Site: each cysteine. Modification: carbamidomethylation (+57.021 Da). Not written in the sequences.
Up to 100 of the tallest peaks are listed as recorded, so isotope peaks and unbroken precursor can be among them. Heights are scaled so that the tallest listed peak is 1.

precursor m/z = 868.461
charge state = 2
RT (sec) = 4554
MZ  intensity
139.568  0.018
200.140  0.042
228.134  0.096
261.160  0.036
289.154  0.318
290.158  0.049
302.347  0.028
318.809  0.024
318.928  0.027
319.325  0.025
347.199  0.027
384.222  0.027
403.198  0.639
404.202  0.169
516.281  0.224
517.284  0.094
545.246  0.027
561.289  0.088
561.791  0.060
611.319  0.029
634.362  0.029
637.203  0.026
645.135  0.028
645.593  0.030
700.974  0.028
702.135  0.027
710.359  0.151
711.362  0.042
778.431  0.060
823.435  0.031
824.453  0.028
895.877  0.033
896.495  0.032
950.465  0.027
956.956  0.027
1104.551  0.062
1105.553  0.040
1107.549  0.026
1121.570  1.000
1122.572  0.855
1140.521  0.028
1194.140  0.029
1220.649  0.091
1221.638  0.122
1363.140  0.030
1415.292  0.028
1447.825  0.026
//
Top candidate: (+27.99)-FINLVPSNLPHEATR
Confidence in the match: 0.90
Modified residues: formylation on the N-terminus; Formula: C78H122N22O23; Monoisotopic mass: 1734.9053 Da; Intensity explained: 83%; Bonds covered: 7 of 14; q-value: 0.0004; Protein: Cytochrome P450 2E1 (Cyp2e1, Q05421); Position in protein: 360-374; Order not shown by the fragments: F1-I2, P6-N8, P10-E12, A13-R15
Peak assignments: 200.140 -> internal-IN-CO | 228.134 -> internal-IN | 261.160 -> a2 | 289.154 -> b2 | 290.158 -> b2 iso1 | 347.199 -> y3 | 403.198 -> b3 | 404.202 -> b3 iso1 | 516.281 -> b4 | 517.284 -> b4 iso1 | 561.289 -> y10 2+ | 561.791 -> y10 2+ iso1 | 710.359 -> y6 | 711.362 -> y6 iso1 | 823.435 -> y7 | 1104.551 -> y10-NH3 | 1105.553 -> y10-NH3 iso1 | 1121.570 -> y10 | 1122.572 -> y10 iso1 | 1220.649 -> y11

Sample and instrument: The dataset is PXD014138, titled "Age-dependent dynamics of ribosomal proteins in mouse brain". The sample was sourced from Mus musculus. The study examines how ribosomal protein composition changes with age in mouse brain tissues (cerebellum, hippocampus, cortex) compared with liver. Monosomes and polysomes were isolated at juvenile, young adult and mature adult ages and their proteins quantified by LC-MS/MS. Only one run is present, which appears to be a spectral library acquisition. Recorded for this sample: strain: CD-1 IGS. Digest: trypsin. Note that the instrument was Orbitrap Fusion.